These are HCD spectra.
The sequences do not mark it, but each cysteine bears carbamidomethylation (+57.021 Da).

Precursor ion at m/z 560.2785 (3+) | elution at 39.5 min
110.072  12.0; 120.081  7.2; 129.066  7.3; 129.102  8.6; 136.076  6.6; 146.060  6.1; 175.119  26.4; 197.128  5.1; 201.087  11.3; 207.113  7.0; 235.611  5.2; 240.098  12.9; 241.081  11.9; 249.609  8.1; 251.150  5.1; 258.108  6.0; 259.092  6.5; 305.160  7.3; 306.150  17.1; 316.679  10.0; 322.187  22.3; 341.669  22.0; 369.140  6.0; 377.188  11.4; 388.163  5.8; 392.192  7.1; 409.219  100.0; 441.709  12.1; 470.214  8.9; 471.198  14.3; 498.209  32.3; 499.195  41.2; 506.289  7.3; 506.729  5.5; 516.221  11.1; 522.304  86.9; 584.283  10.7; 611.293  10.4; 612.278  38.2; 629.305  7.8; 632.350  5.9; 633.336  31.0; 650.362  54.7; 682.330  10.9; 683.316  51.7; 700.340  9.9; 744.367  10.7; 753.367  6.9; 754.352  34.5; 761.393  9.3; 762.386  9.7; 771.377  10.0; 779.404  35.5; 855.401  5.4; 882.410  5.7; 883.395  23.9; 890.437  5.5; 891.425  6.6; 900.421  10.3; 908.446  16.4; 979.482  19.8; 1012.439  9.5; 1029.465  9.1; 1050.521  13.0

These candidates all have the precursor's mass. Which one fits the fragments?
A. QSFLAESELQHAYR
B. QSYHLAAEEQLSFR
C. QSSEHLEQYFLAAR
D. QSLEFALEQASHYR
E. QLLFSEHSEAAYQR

The peptide is QSYHLAAEEQLSFR (B).

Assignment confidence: high
Fragment ions:
imm(H)	110.072
imm(F)	120.081
imm(Y)	136.076
y(1)	175.119
internal AE	201.087
internal EQ-H2O	240.098
internal EE-H2O	241.081
b(4)-H2O++	249.609
internal HL	251.150
internal EQ	258.108
internal EE	259.092
y(2)-NH3	305.160
b(5)-H2O++	306.150
y(5)-H2O++	316.679
y(2)	322.187
b(6)-H2O++	341.669
b(7)-H2O++	377.188
internal SYH	388.163
y(3)-NH3	392.192
y(3)	409.219
b(8)-H2O++	441.709
b(4)-H2O	498.209
b(4)-NH3	499.195
b(4)	516.221
y(4)	522.304
b(5)-H2O	611.293
b(5)-NH3	612.278
b(5)	629.305
y(5)-H2O	632.350
y(5)-NH3	633.336
y(5)	650.362
b(6)-H2O	682.330
b(6)-NH3	683.316
b(6)	700.340
b(7)-H2O	753.367
b(7)-NH3	754.352
y(6)-H2O	761.393
b(7)	771.377
y(6)	779.404
b(8)-H2O	882.410
b(8)-NH3	883.395
y(7)-H2O	890.437
y(7)-NH3	891.425
b(8)	900.421
y(7)	908.446
y(8)	979.482
b(9)-NH3	1012.439
b(9)	1029.465
y(9)	1050.521